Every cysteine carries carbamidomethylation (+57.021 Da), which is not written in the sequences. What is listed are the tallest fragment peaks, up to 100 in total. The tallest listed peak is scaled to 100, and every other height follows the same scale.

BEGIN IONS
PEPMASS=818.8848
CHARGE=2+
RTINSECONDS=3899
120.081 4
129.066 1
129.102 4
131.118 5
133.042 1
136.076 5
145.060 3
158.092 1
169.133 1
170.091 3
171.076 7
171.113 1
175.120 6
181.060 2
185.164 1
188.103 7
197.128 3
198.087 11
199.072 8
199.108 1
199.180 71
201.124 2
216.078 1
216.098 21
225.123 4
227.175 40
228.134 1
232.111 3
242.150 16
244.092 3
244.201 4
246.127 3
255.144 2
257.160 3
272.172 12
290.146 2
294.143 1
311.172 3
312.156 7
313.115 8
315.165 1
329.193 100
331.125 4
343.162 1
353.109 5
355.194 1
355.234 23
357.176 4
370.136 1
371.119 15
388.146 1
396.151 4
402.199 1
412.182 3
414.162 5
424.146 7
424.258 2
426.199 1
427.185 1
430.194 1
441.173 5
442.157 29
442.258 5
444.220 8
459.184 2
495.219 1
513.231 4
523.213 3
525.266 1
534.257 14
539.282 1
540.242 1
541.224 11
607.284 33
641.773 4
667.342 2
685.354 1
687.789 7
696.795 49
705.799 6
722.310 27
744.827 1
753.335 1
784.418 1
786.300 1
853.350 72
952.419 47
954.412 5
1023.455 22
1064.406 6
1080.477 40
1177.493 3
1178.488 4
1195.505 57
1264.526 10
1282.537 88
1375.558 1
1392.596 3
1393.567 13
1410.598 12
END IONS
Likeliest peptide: LLQSN(deam)GAVMDYDGPR [firm]
Elemental formula: C69H109N19O25S; Theoretical neutral mass: 1635.7563 Da; Mass error: -0.7 ppm; Intensity explained: 79%; Bond coverage: 13 of 14; Protein match: protein disulfide-isomerase (GL50803_009413, E2RTZ3); Residues: 93-107; Precursor neutral mass: 1635.755 Da; Residues the ladder does not order: none
Fragment matches: 175.120 = y1 +R, 272.172 = y2 +P, 329.193 = y3 +G, 444.220 = y4 +D, 607.284 = y5 +Y, 722.310 = y6 +D, 853.350 = y7 +M, 952.419 = y8 +V, 1023.455 = y9 +A, 1080.477 = y10 +G, 1195.505 = y11 +N(deam), 1282.537 = y12 +S, 641.773 = y12^2+, 1410.598 = y13 +Q, 705.799 = y13^2+, 227.175 = b2 +LL, 355.234 = b3 +Q, 685.354 = b7, 784.418 = b8 +V, 158.092 = y1-17, 255.144 = y2-17, 1177.493 = y11-18, 1178.488 = y11-17, 1264.526 = y12-18, 1392.596 = y13-18, 1393.567 = y13-17, 696.795 = y13-18^2+, 753.335 = y14-18^2+, 424.258 = b4-18, 539.282 = b5-18, 667.342 = b7-18, 199.180 = a2, 129.066 = int GA, 171.113 = int AV, 188.103 = int QS-28, 198.087 = int QS-18, 216.098 = int QS, 228.134 = int GAV, 242.150 = int LQ, 244.092 = int N(deam)GA, 313.115 = int QSN(deam)-18, 331.125 = int QSN(deam), 343.162 = int N(deam)GAV, 388.146 = int QSN(deam)G, 136.076 = immonium Y

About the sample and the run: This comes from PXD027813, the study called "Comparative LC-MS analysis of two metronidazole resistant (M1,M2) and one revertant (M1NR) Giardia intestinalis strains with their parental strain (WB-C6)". The material is from Giardia lamblia ATCC 50803. The sample: material: trophozoite cells; medium: TYI-S-33; strain: WB-C6; genotype: parental, metronidazole sensitive. The proteins had been digested by trypsin. Instrument: Q Exactive Plus, HCD.